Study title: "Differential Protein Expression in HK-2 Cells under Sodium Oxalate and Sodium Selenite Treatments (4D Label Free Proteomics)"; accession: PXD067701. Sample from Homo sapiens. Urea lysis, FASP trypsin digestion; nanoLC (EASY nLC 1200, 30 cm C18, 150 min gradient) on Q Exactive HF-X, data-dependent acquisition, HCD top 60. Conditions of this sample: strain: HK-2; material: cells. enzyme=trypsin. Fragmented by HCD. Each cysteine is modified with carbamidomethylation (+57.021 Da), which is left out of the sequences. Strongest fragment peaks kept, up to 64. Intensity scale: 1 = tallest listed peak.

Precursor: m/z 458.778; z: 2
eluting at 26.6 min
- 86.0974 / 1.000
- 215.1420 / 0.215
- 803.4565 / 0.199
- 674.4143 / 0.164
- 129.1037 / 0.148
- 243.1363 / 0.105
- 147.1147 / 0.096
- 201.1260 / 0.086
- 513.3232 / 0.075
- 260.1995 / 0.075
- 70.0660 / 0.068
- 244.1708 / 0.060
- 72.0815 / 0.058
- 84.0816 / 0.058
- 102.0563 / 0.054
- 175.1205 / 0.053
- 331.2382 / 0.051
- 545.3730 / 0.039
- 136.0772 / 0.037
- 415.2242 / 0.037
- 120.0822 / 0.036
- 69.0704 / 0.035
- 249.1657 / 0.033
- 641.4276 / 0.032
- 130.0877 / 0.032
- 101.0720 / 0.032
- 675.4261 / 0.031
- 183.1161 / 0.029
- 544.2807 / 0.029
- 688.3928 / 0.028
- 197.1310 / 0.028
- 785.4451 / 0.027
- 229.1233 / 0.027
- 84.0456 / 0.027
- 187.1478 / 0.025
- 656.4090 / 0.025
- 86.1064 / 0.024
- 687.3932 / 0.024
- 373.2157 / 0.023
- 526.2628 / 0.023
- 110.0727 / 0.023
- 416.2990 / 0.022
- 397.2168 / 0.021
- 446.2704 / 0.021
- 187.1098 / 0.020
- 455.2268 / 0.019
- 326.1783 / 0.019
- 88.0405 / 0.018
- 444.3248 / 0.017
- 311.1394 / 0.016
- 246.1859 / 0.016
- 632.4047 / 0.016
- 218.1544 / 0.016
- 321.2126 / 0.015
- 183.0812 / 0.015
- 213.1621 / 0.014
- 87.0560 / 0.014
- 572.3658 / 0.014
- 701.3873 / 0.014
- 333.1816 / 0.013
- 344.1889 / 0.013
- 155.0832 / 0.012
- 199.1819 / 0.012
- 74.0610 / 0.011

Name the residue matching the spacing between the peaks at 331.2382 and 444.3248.
Taking the difference yields 113.0866, in agreement with leucine or isoleucine (L/I), residue mass 113.0841.

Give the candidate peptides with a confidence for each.
IEETLALK (confidence 99%)

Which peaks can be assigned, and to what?
147.1147: y1; 260.1995: y2; 331.2382: y3; 444.3248: y4; 545.3730: y5; 674.4143: y6; 803.4565: y7; 243.1363: b2; 129.1037: y1-H2O; 130.0877: y1-NH3; 656.4090: y6-H2O; 785.4451: y7-H2O; 215.1420: a2; 344.1889: a3; 415.2242: ETLA internal; 74.0610: immonium T; 84.0456: immonium E-H2O; 84.0816: immonium K-NH3; 86.0974: immonium L/I; 102.0563: immonium E

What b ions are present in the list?
b2.

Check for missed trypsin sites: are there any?
The peptide contains none.